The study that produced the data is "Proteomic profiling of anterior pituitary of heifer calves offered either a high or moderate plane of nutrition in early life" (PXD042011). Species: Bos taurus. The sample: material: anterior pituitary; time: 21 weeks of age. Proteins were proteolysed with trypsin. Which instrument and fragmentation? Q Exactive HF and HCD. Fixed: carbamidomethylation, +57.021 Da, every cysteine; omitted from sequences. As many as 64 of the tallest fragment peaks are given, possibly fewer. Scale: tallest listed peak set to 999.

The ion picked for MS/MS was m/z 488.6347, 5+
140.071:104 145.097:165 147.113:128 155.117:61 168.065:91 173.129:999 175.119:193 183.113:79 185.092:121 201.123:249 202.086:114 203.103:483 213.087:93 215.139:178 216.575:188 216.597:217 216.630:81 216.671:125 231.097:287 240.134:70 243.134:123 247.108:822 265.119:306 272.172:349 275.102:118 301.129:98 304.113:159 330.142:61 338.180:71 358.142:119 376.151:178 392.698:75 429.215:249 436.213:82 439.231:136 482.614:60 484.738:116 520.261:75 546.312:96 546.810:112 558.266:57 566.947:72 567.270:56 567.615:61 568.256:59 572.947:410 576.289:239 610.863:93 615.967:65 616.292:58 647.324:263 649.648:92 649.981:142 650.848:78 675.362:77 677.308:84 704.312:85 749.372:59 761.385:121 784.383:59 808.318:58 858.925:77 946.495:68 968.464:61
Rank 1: EYTVTEPERHGTAPSHAHTYR
Assignment confidence: 99%
Modifications: none
Formula: C105H155N33O35
Theoretical neutral mass: 2438.1363 Da
Precursor error: +0.3 ppm
Explained intensity: 28%
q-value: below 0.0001
Protein match: Nidogen-1 (NID1, A6QNS6)
Species: Bos taurus
Fragment matches:
y1	175.119
a2	265.119
b2-H2O	275.102
y2	338.180
b3-H2O	376.151
y6 2+	392.698
y7 2+	436.213
y3	439.231
y8 2+	484.738
y9 2+	520.261
y15 3+	572.947
y4	576.289
y16 3+	615.967
y5	647.324
y17 3+	649.648
y17 3+ isotope	649.981
y6	784.383
y15 2+	858.925
y8	968.464